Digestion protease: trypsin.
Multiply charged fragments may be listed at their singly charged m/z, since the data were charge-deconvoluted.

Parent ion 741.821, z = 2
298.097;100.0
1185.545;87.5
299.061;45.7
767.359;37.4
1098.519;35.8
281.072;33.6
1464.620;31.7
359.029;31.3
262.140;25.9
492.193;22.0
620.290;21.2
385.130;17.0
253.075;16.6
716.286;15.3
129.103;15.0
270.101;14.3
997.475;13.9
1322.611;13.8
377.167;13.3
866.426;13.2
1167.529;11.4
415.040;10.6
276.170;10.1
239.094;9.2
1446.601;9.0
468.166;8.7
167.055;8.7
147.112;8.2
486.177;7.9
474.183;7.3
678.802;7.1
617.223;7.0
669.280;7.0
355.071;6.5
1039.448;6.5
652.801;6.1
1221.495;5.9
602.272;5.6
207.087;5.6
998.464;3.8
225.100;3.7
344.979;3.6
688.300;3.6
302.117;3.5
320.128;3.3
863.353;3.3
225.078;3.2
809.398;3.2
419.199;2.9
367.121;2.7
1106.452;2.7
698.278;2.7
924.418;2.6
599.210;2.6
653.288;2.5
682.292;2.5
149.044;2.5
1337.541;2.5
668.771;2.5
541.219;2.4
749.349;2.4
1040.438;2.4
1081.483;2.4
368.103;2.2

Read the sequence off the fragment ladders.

The neutral mass of the precursor (m/z 741.821, 2+) is 1481.627 Da.

y series, C-terminal end first, starting from the mass of water plus a proton (19.018):
y1 147.112: +128.094 = K
y2 262.140: +115.028 = D
y3 377.167: +115.027 = D
y4 492.193: +115.026 = D
y5 620.290: +128.097 = K
y6 767.359: +147.069 = F
y7 866.426: +99.067 = V
y8 997.475: +131.049 = M
y9 1098.519: +101.044 = T
y10 1185.545: +87.026 = S
y11 1322.611: +137.066 = H
Interval from the last y ion to the full peptide (MH+): 160.02 = C(+57.02)

b ladder, starting at 1.007 for a proton, read from the N-terminus:
b2 298.097: +297.090 = a gap consistent with C(+57.02) + H
b3 385.130: +87.033 = S
b4 486.177: +101.047 = T
b5 617.223: +131.046 = M
b6 716.286: +99.063 = V
b7 863.353: +147.067 = F
b? 1221.495: +358.142 = a gap of unknown composition
Step from the final b ion to the whole peptide (MH+ - H2O): 243.13 = a gap consistent with D + K, or R + S

Assigned peptide C[Carbamidomethyl]HSTMVFKDDDK, theoretical mass 1481.628 Da.

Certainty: confident, 99%
Fragment assignments: 147.112 is y(1) | 262.140 is y(2) | 377.167 is y(3) | 492.193 is y(4) | 620.290 is y(5) | 767.359 is y(6) | 866.426 is y(7) | 997.475 is y(8) | 1098.519 is y(9) | 1185.545 is y(10) | 1322.611 is y(11) | 298.097 is b(2) | 385.130 is b(3) | 486.177 is b(4) | 617.223 is b(5) | 716.286 is b(6) | 863.353 is b(7) | 1221.495 is b(10) | 668.771 is b(11)^2 | 129.103 is y(1)-H2O | 474.183 is y(4)-H2O | 602.272 is y(5)-H2O | 749.349 is y(6)-H2O | 1081.483 is y(9)-NH3 | 1167.529 is y(10)-H2O | 652.801 is y(11)-H2O^2 | 653.288 is y(11)-NH3^2 | 367.121 is b(3)-H2O | 468.166 is b(4)-H2O | 599.210 is b(5)-H2O | 698.278 is b(6)-H2O | 270.101 is a(2) | 207.087 is internal HS-H2O | 225.100 is internal HS | 276.170 is internal FK | 302.117 is internal STM-H2O | 320.128 is internal STM | 419.199 is internal STMV